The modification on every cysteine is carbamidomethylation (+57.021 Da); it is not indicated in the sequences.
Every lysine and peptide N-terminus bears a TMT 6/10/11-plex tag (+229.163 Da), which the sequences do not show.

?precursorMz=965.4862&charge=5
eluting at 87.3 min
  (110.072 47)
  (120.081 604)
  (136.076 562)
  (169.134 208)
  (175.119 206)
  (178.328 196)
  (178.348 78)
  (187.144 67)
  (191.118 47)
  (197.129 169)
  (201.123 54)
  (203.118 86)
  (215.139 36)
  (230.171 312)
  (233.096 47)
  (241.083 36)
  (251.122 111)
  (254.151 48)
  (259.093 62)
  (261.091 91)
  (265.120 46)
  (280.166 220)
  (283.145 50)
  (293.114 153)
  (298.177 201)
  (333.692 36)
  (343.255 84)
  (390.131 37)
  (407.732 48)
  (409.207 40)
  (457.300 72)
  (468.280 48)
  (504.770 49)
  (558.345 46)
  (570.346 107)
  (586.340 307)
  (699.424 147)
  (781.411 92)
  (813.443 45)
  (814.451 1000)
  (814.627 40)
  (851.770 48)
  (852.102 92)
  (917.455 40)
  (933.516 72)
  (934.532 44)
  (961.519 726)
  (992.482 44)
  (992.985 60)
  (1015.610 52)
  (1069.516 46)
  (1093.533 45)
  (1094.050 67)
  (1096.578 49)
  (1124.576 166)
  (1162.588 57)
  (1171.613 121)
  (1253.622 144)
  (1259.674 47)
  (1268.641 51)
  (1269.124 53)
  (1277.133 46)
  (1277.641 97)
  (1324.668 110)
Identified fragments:
y1 +R: 175.119
y3 +HR: 468.280
y16++: 992.482
y19+++ +PDK: 851.770
b1 +L: 343.255
b2 +N: 457.300
b3 +E: 586.340
b4 +I: 699.424
b5 +D: 814.451
b6 +F: 961.519
b7 +Y: 1124.576
b8 +E: 1253.622
b9 +A: 1324.668
y8-NH3: 1069.516
y17-NH3++: 1162.588
y19-NH3++: 1268.641
a3: 558.345
int(PV-CO): 169.134
int(TI-CO): 187.144
int(PV): 197.129
int(VT): 201.123
int(TI): 215.139
int(ME-CO): 233.096
int(EE-H2O): 241.083
int(EE): 259.093
int(ME): 261.091
int(YE-CO): 265.120
int(PVT-H2O): 280.166
int(YE): 293.114
int(PVT): 298.177
int(MEE): 390.131
int(PDK): 570.346
imm H: 110.072
imm F: 120.081
imm Y: 136.076
intact tag: 230.171
y19+++ isotope: 852.102
y16++ isotope: 992.985
Matches:
  LNEIDFYEAFMEEPVTIPDKPNSEEEIVNFVEEHRR, probability 0.90
Modified residues: only the fixed ones
Molecular formula: C210[13C]8H330N50[15N]2O69S
Mass error: +2.2 ppm
Bonds covered: 13 of 35
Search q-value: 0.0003
Order not shown by the fragments: F10-I17, P18-K20, P21-E33, H34-R35

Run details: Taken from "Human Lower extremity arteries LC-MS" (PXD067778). The sample is from Homo sapiens. The study screens proteins in lower extremity arteries from patients with type 2 diabetes and from non-diabetic controls to find therapeutic targets for diabetic vascular complications. Three diabetic and three control artery samples, obtained at amputation, were labelled with a 6-plex TMT and measured together in repeated injections. Experimental condition: material: lower extremity artery. enzyme=trypsin. Acquisition details: instrument TripleTOF 5600, fragmentation HCD.